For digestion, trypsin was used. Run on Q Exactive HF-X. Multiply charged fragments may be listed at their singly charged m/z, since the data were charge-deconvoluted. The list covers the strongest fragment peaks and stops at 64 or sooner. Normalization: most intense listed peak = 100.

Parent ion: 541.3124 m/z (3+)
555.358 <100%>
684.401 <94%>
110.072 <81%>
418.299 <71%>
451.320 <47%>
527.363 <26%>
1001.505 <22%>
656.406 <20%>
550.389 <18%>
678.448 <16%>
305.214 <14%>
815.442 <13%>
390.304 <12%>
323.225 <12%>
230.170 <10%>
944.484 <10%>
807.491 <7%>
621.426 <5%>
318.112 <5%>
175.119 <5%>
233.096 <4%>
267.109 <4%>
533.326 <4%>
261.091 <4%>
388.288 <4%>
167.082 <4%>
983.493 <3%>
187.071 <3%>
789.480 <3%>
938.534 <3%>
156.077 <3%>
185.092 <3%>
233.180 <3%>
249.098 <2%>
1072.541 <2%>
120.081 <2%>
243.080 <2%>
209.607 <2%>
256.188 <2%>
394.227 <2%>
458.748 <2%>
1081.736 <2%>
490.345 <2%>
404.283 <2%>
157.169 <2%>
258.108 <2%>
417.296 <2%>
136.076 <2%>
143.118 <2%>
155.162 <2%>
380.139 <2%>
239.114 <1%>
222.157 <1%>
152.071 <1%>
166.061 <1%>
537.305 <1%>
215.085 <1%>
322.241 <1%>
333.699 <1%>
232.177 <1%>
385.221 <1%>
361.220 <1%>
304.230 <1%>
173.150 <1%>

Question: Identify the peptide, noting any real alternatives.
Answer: [+304.2071]-LHEMEGAVK[+304.2071]
Confidence in the match: 0.99
Other candidates: nothing close

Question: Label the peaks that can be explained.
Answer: H immonium = 110.07, internal EG = 187.07, internal EM-CO = 233.10, internal HE-CO = 239.11, internal EM-H2O = 243.08, internal HE-H2O = 249.10, internal EGA = 258.11, internal EM = 261.09, internal HE = 267.11, tag ion = 305.21, internal MEG = 318.11, b3-H2O++ = 333.70, a1 = 390.30, b1 = 418.30, y1 = 451.32, a2 = 527.36, y2 = 550.39, b2 = 555.36, y3 = 621.43, a3 = 656.41, y4 = 678.45, b3 = 684.40, y5-H2O = 789.48, y5 = 807.49, b4 = 815.44, y6 = 938.53, b5 = 944.48, b6-H2O = 983.49, b6 = 1001.51, b7 = 1072.54

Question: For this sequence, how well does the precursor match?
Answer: Using the theoretical m/z of 541.3124, one obtains an error of -0.1 ppm.

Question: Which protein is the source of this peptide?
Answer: Myosin-11 (MYH11, P35749), residues 1801 to 1809.